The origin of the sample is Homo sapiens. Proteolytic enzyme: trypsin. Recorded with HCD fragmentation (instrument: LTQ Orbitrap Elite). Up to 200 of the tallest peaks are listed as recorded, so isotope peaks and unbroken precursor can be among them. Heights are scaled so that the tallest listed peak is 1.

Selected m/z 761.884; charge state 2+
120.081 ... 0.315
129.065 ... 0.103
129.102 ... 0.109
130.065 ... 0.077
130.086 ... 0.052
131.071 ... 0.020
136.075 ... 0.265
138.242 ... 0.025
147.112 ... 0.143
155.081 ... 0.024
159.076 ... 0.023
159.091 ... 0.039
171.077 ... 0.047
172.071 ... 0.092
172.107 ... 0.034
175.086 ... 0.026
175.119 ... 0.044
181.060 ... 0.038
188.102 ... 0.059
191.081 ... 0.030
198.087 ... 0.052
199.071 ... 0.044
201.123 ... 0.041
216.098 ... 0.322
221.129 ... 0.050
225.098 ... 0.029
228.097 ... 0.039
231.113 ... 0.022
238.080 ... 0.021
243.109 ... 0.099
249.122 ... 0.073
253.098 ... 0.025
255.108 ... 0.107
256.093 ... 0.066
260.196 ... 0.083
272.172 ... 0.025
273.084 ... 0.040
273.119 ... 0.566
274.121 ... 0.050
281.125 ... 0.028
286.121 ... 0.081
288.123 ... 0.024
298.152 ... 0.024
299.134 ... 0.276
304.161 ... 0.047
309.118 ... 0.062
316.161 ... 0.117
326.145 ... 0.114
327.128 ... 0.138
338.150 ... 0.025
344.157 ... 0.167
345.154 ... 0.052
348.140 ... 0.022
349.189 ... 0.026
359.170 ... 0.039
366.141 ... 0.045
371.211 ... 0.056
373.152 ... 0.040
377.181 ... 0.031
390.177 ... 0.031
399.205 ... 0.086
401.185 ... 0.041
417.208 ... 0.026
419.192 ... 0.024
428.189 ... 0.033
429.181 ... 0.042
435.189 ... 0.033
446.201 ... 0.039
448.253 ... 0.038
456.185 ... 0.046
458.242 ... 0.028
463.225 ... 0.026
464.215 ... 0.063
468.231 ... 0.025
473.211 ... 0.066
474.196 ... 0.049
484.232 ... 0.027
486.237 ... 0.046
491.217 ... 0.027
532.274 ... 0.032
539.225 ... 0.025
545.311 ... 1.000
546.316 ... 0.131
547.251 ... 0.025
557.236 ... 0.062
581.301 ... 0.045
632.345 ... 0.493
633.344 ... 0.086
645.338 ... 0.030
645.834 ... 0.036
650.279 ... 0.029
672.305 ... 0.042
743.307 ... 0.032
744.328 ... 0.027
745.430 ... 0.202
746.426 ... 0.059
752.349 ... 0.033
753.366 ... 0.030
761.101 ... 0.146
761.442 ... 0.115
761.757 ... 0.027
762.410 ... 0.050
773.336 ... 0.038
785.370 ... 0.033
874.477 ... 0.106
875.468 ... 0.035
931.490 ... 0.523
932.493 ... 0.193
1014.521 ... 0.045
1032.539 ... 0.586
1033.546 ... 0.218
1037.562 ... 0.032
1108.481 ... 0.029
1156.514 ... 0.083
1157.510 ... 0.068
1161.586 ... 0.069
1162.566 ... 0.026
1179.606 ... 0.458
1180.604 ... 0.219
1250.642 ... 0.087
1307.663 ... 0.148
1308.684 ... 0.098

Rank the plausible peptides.
#1 TNGAFTGEISPGMIK - 99%

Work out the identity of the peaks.
120.081 imm F
129.065 internal-GA
129.102 y1-18
130.086 y1-17
147.112 y1
155.081 internal-PG
159.076 internal-TG
172.071 internal-NG
188.102 a2
198.087 b2-18
199.071 b2-17
201.123 internal-IS
216.098 b2
221.129 internal-FT-28
231.113 internal-FT-18
243.109 internal-NGA
249.122 internal-FT
255.108 b3-18
256.093 b3-17
260.196 y2
273.119 b3
274.121 b3+i
286.121 internal-PGM
316.161 a4
326.145 b4-18
327.128 b4-17
344.157 b4
373.152 internal-SPGM
377.181 internal-GAFT
390.177 internal-NGAF
399.205 internal-PGMI
435.189 internal-FTGE
473.211 b5-18
474.196 b5-17
545.311 y5
546.316 y5+i
581.301 y11-18^2
632.345 y6
633.344 y6+i
745.430 y7
753.366 p-17^2
874.477 y8
931.490 y9
932.493 y9+i
1014.521 y10-18
1032.539 y10
1033.546 y10+i
1161.586 y11-18
1179.606 y11
1180.604 y11+i
1250.642 y12
1307.663 y13

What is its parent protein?
Triosephosphate isomerase (TPI1, P60174), residues 71 to 85.